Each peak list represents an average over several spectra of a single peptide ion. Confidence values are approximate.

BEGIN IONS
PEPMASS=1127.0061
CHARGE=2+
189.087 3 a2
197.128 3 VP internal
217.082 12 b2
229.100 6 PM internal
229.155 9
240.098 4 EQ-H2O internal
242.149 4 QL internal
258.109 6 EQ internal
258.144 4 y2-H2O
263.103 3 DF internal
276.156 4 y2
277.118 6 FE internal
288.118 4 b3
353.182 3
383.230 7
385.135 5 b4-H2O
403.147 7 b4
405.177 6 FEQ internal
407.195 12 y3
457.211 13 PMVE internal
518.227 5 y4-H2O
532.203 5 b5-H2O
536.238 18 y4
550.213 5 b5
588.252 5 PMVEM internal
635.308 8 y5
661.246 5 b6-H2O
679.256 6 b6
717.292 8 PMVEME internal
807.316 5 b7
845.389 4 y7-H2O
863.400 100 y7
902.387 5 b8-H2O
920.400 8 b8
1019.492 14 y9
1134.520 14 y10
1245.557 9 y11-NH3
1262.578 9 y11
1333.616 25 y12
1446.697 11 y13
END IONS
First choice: SEADFEQLAQDGVPMVEMEK (prob. 99%)
Monoisotopic mass: 2251.9977 Da
Share of listed intensity explained: 95%
Bond coverage: 15 of 19
From protein: Tyrosine--tRNA ligase (tyrS, P0AGJ9)
Protein's organism: Escherichia coli
Order not fixed by the main ion series: S1-E2, G12-V13, P14-M15, E19-K20

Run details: This sample is of Escherichia coli origin. Fragmentation type: HCD.